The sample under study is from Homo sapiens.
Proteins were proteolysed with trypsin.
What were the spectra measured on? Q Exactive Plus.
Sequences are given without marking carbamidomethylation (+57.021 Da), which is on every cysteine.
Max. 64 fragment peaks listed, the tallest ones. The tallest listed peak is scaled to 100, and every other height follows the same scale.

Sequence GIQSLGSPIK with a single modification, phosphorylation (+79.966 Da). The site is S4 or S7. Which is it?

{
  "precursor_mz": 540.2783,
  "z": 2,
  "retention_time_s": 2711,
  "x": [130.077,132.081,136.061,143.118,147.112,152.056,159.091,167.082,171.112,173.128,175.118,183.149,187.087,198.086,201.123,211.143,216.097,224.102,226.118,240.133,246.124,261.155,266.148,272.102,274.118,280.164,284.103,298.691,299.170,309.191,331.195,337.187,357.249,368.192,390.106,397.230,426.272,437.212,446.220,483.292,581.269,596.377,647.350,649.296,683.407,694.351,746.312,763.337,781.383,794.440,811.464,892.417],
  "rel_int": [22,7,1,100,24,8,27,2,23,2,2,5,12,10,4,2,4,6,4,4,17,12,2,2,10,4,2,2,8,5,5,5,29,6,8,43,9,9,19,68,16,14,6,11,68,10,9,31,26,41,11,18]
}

The modified residue is S7: GIQSLGS(ph)PIK. S7, not S4, is consistent with y5 at 581.269 and y6 at 694.351.

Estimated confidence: near certain
Peaks accounted for: 143.118 a2 | 683.407 y7-H3PO4 | 483.292 y5-H3PO4 | 357.249 y3 | 781.383 y7 | 147.112 y1 | 171.112 b2 | 446.220 y8-H2O++ | 892.417 y8-NH3 | 581.269 y5 | 596.377 y6-H3PO4 | 811.464 y8-H3PO4 | 198.086 QS-H2O internal | 694.351 y6 | 426.272 y4-H3PO4 | 299.170 b3 | 368.192 b4-H2O | 183.149 PI-CO internal | 216.097 QS internal | 201.123 SL internal | 211.143 PI internal | 298.691 y6-H3PO4++ | 173.128 SL-CO internal